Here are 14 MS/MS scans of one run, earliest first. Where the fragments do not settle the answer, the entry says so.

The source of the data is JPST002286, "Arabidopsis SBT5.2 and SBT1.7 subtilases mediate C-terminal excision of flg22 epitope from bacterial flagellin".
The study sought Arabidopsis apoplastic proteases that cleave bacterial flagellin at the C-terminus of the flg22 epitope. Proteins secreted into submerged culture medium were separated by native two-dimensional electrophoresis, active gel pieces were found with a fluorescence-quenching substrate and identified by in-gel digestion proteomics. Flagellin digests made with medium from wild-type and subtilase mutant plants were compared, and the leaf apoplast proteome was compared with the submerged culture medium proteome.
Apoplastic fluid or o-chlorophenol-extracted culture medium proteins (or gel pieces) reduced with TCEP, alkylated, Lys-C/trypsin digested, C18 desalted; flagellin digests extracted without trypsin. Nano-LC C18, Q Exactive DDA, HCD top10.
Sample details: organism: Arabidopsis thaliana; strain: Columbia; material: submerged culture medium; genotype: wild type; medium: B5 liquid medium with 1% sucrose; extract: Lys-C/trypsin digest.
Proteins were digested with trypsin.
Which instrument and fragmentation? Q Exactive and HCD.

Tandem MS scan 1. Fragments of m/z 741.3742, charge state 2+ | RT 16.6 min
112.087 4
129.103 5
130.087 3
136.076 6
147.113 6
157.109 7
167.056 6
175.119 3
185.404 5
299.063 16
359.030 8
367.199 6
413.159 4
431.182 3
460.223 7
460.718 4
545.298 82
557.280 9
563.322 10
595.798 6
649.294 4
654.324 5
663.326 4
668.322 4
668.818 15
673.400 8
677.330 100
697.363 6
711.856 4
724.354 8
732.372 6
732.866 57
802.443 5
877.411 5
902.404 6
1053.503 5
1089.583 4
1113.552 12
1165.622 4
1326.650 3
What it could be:
  RC(cam)NFANRPVGYK	0.99
Peak annotations: Imm-R-NH3 112.087, y1-H2O 129.103, y1-NH3 130.087, Imm-Y 136.076, y1 147.113, y3 367.199, b3 431.182, b7++ 460.223, y5 563.322, b5 649.294, y11++ 663.326, b11++ 668.322, precursor-H2O++ 732.372, precursor-NH3++ 732.866, b7-NH3 902.404, y10 1165.622

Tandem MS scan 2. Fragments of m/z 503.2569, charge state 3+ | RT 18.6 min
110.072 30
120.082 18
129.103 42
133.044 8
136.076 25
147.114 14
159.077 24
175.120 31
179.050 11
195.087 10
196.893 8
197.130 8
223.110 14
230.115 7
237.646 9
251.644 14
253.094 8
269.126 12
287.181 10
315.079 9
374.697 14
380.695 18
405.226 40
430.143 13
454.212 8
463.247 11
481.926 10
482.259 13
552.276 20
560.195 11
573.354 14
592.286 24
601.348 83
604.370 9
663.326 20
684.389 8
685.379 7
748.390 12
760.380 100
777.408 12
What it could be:
  TRFPVM(ox)PAEC(cam)KR	0.99
Peak annotations: Imm-F 120.082, Imm-C(cam) 133.044, y1 175.120, internal PV 197.130, b4++ 251.644, b6++ 374.697, y6++ 380.695, b3 405.226, y7++ 454.212, y3 463.247, precursor-CH4SO+++ 481.926, precursor-CH4SO+++ 13C 482.259, y9++ 552.276, a5 573.354, y4 592.286, b5 601.348, y5 663.326, b6-CH4SO 684.389, b6 748.390, y6 760.380

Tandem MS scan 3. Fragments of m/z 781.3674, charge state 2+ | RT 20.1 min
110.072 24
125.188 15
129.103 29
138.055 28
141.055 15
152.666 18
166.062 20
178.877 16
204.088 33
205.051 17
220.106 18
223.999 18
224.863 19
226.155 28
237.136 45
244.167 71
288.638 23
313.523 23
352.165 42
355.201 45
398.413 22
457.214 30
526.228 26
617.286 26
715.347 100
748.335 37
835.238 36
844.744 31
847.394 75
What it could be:
  VHDAGHMVPMDQPK	0.90
Peak annotations: Imm-H 110.072, y1-H2O 129.103, y2-H2O 226.155, b2 237.136, y2 244.167, b3 352.165, y3-NH3 355.201, b6 617.286, y6 715.347, b8 847.394

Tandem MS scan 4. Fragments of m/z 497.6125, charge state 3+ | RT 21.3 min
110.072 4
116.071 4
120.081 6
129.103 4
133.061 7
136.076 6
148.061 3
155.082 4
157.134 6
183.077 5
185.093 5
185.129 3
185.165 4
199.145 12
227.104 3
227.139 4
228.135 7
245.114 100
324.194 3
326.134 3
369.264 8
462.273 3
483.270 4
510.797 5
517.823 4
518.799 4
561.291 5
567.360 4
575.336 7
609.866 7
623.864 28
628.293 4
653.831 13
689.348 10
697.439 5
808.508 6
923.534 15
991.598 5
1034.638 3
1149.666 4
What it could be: unidentified

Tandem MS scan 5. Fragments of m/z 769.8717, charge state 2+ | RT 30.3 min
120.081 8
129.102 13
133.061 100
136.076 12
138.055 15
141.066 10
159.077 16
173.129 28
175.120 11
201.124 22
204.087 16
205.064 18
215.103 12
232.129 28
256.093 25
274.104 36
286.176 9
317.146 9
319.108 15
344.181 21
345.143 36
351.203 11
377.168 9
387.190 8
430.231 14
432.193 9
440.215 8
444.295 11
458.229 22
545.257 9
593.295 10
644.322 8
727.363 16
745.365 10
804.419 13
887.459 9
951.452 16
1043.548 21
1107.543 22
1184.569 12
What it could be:
  M(ox)GNIGVM(ox)TGSDGVIR	0.99
Peak annotations: b2-CH4SO 141.066, y1 175.120, b2 205.064, b3 319.108, b4 432.193, y4 444.295, y8 804.419, y9-CH4SO 887.459, y9 951.452, y11-CH4SO 1043.548, y11 1107.543

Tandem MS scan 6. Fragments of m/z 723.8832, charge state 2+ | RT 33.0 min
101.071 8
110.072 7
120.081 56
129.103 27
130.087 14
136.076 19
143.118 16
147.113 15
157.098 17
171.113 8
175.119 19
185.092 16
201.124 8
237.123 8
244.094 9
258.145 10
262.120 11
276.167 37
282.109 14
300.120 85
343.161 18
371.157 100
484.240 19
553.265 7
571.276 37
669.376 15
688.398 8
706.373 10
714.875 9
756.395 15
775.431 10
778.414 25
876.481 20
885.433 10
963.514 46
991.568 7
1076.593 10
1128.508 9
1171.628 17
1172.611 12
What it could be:
  GAGRDIVPLYETR	0.90
Peak annotations: a2 101.071, Imm-Y 136.076, y1 175.119, y2 276.167, b6-NH3 553.265, b7 669.376, precursor-H2O++ 714.875, y6 778.414, b11 1171.628

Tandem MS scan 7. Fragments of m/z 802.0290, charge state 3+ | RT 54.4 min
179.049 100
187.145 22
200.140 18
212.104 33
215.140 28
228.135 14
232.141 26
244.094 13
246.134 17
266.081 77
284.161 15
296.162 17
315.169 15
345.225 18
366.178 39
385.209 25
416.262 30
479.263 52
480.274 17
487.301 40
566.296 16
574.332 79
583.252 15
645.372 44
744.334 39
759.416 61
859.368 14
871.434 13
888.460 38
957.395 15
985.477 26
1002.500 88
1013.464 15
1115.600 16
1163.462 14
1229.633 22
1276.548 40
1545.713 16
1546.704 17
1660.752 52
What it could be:
  IGYYRDYC(cam)GQLGVDPGPNLSC(cam)	0.90
Peak annotations: y1 179.049, y2 266.081, internal NLS 315.169, internal PGPN 366.178, internal LGVD 385.209, internal PGPNL 479.263, internal PGPNLS 566.296, y7 744.334, y8 859.368, b18++ 1013.464, b10 1276.548, b13 1545.713, b13 13C 1546.704, b14 1660.752

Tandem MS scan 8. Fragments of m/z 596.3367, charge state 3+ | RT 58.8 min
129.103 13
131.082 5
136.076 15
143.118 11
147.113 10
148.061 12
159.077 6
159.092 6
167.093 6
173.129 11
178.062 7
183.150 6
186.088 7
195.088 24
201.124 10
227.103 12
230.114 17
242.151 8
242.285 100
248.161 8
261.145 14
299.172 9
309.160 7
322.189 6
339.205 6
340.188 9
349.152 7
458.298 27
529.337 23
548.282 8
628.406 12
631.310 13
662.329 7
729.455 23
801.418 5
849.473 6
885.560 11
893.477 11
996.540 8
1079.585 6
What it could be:
  ASPELYQIGVTVAPITK	0.90
Peak annotations: y1-H2O 129.103, a2 131.082, Imm-Y 136.076, y1 147.113, b2 159.077, y2 248.161, internal QIG 299.172, internal PEL 340.188, y4 458.298, y5 529.337, y6 628.406, internal PELYQ 631.310, y7 729.455

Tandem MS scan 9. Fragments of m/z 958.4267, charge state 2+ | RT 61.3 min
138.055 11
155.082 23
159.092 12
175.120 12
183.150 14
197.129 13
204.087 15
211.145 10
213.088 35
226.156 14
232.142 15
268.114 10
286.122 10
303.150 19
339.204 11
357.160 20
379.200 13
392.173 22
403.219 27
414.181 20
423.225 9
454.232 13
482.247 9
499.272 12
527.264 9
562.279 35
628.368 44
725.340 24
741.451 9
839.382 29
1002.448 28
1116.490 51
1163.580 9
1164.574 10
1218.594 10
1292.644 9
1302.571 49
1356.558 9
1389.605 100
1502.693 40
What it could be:
  GPMQLSWNYNYGLC(cam)GR	0.90
Peak annotations: b2 155.082, Imm-W 159.092, y1 175.120, y2 232.142, b3-H2O 268.114, b3 286.122, internal PMQ 357.160, y3 392.173, b4 414.181, a5 499.272, b5 527.264, y5 562.279, y6 725.340, y7 839.382, y8 1002.448, y9 1116.490, y10 1302.571, y11 1389.605, y12 1502.693

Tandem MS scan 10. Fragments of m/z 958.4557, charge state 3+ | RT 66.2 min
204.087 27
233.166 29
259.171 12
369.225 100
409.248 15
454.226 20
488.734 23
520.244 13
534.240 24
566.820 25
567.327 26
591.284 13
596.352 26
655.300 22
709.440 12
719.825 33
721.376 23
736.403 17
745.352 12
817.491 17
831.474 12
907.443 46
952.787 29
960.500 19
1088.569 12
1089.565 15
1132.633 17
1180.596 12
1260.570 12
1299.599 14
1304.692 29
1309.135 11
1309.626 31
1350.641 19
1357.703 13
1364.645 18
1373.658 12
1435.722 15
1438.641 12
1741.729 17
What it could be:
  RQHEAVADC(cam)LEEMGDTVDRLSNSLK	0.90
Peak annotations: y7++ 409.248, b8++ 454.226, b9++ 534.240, y10++ 566.820, y10++ 13C 567.327, b11++ 655.300, b12++ 719.825, b6 721.376, y7 817.491, b8 907.443, precursor-NH3+++ 952.787, y10 1132.633, y12 1304.692, y13 1435.722, b12 1438.641, b15 1741.729

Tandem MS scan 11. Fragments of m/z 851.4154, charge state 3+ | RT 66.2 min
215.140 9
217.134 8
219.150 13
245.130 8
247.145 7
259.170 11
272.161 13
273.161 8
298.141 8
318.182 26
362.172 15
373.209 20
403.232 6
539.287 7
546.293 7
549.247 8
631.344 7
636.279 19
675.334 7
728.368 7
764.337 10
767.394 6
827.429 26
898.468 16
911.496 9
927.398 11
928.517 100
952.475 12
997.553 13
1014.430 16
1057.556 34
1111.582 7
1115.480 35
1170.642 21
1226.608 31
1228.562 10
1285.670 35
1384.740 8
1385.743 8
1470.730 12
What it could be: no reliable match
Seems to contain ions of: AVFVDLEPTVIDEVR [z=2] - b3 318.182, y3 403.232, y5 631.344, y9 1057.556, y10 1170.642, y11 1285.670, y12 1384.740

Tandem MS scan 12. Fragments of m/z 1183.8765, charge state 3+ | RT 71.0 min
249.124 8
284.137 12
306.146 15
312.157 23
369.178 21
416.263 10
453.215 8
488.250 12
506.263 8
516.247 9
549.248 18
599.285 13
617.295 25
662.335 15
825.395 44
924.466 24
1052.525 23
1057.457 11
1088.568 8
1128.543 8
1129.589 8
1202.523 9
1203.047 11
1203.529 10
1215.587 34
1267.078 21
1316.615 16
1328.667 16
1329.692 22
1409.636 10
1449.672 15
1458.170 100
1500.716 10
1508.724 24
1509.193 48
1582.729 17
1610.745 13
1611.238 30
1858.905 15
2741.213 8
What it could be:
  ESIGFTPWVEC(cam)NRDGSGNSQLYQVYLC(cam)VDR	0.90
Peak annotations: internal FT 249.124, internal GFT 306.146, b3-H2O 312.157, b4-H2O 369.178, b5-H2O 516.247, y4 549.248, y9-H2O++ 599.285, b6-H2O 617.295, y5 662.335, y6 825.395, y7 924.466, y8 1052.525, b10-H2O 1128.543, y20++ 1202.523, y9 1215.587, y21++ 1267.078, y22++ 1316.615, y10 1328.667, y23++ 1409.636, y24-NH3++ 1449.672, y24++ 1458.170, y25++ 1508.724, y27++ 1610.745, y27++ 13C 1611.238, y16 1858.905

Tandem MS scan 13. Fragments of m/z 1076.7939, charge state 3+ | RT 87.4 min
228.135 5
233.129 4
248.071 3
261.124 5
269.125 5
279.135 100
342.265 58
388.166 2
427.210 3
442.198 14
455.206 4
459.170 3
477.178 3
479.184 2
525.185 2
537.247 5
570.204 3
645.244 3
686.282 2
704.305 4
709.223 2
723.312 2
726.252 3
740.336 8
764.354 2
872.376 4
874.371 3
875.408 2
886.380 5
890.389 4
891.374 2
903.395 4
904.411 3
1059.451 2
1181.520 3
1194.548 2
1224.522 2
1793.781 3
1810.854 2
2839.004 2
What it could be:
  VQC(cam)TNTWWFVSC(cam)NYNSPGNWVGEYPY	0.90
Peak annotations: b2 228.135, internal SC(cam) 248.071, y2-H2O 261.124, internal PGN 269.125, y2 279.135, b3 388.166, y3 442.198, internal PGNW 455.206, internal C(cam)TNT 477.178, b6 704.305, b7-H2O 872.376, b7 890.389, y10 1181.520

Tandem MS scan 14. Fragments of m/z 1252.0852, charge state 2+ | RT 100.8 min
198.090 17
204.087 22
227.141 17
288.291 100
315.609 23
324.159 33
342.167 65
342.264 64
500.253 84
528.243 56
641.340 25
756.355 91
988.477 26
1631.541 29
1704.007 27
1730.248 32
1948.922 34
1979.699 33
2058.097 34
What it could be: no peptide assigned